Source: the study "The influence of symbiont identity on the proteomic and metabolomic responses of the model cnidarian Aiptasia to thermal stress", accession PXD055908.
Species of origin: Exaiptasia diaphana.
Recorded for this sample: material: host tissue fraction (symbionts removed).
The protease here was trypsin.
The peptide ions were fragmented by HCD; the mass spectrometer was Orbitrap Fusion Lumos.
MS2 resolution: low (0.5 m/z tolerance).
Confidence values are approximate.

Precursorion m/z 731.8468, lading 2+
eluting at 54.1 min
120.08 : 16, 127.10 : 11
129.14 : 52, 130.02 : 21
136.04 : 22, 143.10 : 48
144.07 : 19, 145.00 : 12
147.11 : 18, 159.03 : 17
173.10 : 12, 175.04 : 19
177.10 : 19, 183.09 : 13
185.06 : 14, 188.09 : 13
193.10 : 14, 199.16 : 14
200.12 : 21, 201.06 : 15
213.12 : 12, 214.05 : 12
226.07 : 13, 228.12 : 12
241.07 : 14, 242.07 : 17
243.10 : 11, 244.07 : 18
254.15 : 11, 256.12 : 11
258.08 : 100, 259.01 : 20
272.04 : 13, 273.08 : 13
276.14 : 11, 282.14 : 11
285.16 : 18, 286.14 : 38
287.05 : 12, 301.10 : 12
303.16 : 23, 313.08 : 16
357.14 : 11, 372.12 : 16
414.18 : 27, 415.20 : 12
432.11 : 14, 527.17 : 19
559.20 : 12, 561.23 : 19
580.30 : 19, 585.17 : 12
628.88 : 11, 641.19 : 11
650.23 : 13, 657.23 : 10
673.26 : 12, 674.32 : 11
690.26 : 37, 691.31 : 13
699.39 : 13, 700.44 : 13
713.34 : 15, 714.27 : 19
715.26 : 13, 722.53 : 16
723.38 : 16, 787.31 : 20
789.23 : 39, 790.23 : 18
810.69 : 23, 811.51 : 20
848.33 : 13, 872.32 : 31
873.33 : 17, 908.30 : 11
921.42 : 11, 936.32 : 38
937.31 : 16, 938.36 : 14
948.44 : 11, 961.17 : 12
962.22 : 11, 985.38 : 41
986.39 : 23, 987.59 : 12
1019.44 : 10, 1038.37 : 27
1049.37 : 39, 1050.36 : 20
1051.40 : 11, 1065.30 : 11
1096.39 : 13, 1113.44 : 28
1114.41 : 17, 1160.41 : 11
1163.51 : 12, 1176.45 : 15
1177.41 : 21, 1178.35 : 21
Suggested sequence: [+57.0215]-DLQLM[+15.9949]VEEEQR
ID confidence: 70%
Alternatives: D[+57.0215]LQLM[+15.9949]VEEEQR 15%
The peaks do not settle the modification site.
Precursor neutral mass: 1461.679 Da
What each peak is (first sequence): 175.04 [y_1+], 303.16 [y_2+], 432.11 [y_3+], 561.23 [y_4+], 690.26 [y_5+], 789.23 [y_6+], 936.32 [y_7+], 1049.37 [y_8+], 1177.41 [y_9+], 173.10 [b_1+], 286.14 [b_2+], 414.18 [b_3+], 527.17 [b_4+], 1160.41 [b_9+], 673.26 [y_5-NH3+], 657.23 [b_5-NH3+], 258.08 [a_2+], 691.31 [y_5+ M+1], 790.23 [y_6+ M+1], 937.31 [y_7+ M+1], 1050.36 [y_8+ M+1]